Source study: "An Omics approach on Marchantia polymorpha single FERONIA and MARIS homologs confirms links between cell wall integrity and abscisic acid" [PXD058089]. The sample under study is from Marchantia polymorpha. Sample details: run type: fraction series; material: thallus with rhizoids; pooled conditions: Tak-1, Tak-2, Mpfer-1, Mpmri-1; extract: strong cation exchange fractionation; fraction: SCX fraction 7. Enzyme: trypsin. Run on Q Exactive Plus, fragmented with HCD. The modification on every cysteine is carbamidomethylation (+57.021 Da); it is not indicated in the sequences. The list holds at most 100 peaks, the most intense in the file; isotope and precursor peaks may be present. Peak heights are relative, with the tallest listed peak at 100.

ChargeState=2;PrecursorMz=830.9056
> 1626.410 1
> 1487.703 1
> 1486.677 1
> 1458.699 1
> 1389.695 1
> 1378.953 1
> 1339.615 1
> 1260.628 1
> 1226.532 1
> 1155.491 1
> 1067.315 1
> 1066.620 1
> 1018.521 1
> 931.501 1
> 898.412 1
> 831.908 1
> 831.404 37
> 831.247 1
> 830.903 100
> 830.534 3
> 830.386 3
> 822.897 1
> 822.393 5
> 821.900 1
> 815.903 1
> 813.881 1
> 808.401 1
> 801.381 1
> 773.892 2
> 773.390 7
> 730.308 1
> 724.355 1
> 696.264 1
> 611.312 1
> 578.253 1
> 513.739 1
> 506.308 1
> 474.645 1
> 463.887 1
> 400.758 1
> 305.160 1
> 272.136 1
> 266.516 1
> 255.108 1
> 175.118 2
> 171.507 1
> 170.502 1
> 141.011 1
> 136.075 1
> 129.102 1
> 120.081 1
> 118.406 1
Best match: DRENQSPAQEALFR, very high, 99%
Modifications: none
Theoretical neutral mass: 1659.7965 Da
Error: +0.1 ppm
Cleavages seen: 11 of 13
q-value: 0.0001
Precursor neutral mass: 1659.797 Da
Labelled peaks:
| m/z | ion |
|---|---|
| 120.081 | imm F |
| 175.118 | y1 |
| 255.108 | b2-NH3 |
| 272.136 | b2 |
| 305.160 | y2-NH3 |
| 506.308 | y4 |
| 513.739 | b9++ |
| 578.253 | b10++ |
| 730.308 | b6 |
| 773.390 | y13++ |
| 773.892 | y13++ iso1 |
| 821.900 | prec-H2O++ |
| 822.393 | prec-NH3++ |
| 822.897 | prec-NH3++ iso1 |
| 830.903 | prec++ |
| 831.404 | prec++ iso1 |
| 831.908 | prec++ iso2 |
| 898.412 | b8 |
| 931.501 | y8 |
| 1018.521 | y9 |
| 1155.491 | b10 |
| 1226.532 | b11 |
| 1260.628 | y11 |
| 1339.615 | b12 |
| 1389.695 | y12 |
| 1458.699 | a13 |
| 1486.677 | b13 |